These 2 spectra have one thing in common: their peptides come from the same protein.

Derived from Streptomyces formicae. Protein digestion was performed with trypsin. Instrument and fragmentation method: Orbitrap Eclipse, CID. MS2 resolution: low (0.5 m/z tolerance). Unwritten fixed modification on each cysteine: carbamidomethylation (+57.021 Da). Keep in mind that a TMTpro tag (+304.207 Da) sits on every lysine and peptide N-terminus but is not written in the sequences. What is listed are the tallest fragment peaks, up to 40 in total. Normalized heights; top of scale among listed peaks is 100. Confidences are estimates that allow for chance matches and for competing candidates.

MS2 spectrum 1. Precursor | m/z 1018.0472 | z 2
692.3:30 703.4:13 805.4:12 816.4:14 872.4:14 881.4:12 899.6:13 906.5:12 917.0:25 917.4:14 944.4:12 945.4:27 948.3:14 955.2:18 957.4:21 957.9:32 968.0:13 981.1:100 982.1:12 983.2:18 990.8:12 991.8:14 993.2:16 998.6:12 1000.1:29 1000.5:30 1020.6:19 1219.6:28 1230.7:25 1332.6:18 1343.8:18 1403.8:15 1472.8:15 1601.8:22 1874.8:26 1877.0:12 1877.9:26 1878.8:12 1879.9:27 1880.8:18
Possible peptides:
1) EEEITEAIIAELGGTR, 99%
Peak assignments: {"703.4": "y(7)", "816.4": "y(8)", "1000.5": "y(10)", "1230.7": "y(12)", "1343.8": "y(13)", "1472.8": "y(14)", "1601.8": "y(15)", "692.3": "b(3)", "805.4": "b(4)", "906.5": "b(5)", "1219.6": "b(8)", "1332.6": "b(9)", "1403.8": "b(10)"}

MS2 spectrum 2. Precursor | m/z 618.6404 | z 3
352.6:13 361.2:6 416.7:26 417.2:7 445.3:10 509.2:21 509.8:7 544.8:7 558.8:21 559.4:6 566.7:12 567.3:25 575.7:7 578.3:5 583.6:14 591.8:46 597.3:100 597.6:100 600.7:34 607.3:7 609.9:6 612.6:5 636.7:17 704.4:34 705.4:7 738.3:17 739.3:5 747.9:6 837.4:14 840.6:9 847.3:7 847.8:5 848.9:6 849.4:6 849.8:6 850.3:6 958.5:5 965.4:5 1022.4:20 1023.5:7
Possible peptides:
1) YVHQGQVCM[Oxidation]AANR, 99%
Peak assignments: {"578.3": "y(5)", "738.3": "y(6)", "837.4": "y(7)", "965.4": "y(8)", "1022.4": "y(9)", "575.7": "y(10) 2+", "567.3": "b(2)", "704.4": "b(3)", "352.6": "b(3) 2+", "416.7": "b(4) 2+", "445.3": "b(5) 2+", "509.2": "b(6) 2+", "558.8": "b(7) 2+", "747.9": "b(10) 2+", "840.6": "b(12) 2+", "705.4": "b(3) isotope", "739.3": "y(6) isotope", "1023.5": "y(9) isotope"}

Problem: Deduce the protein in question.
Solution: Aldehyde dehydrogenase (KY5_4437, A0A291QDC7).

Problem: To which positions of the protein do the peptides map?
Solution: EEEITEAIIAELGGTR (84-99), YVHQGQVCMAANR (280-292).

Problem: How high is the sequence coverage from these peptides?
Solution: Covered: 29 of 485 residues = 6%.